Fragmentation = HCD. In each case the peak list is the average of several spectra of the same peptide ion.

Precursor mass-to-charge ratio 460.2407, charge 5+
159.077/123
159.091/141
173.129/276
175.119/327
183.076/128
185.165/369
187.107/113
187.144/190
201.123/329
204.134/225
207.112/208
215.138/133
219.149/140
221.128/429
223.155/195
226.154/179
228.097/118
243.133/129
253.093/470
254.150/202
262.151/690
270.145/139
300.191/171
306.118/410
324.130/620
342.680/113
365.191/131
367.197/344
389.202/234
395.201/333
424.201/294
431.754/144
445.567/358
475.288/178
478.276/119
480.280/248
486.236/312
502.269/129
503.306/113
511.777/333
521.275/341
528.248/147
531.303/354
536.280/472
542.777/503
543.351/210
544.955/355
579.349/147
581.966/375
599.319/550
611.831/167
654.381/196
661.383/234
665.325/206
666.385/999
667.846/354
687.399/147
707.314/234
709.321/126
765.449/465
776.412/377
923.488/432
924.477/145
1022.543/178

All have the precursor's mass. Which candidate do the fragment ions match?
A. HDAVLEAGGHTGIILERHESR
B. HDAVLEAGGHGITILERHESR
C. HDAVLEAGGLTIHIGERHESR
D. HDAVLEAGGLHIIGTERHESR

HDAVLEAGGLHIIGTERHESR, candidate D.

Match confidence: firm
Fragment assignments: y1+ +R = 175.119, y2+ +S = 262.151, y4+ +HE = 528.248, y5++ +R = 342.680, y8++ +GTE = 486.236, y9++ +I = 542.777, y10++ +I = 599.319, y11++ +H = 667.846, y11+++ = 445.567, y13+++ +GL = 502.269, y14+++ +G = 521.275, y15+++ +A = 544.955, b2+ +HD = 253.093, b3+ +A = 324.130, b5+ +VL = 536.280, b6+ +E = 665.325, b3-H2O+ = 306.118, internal-GGLH = 365.191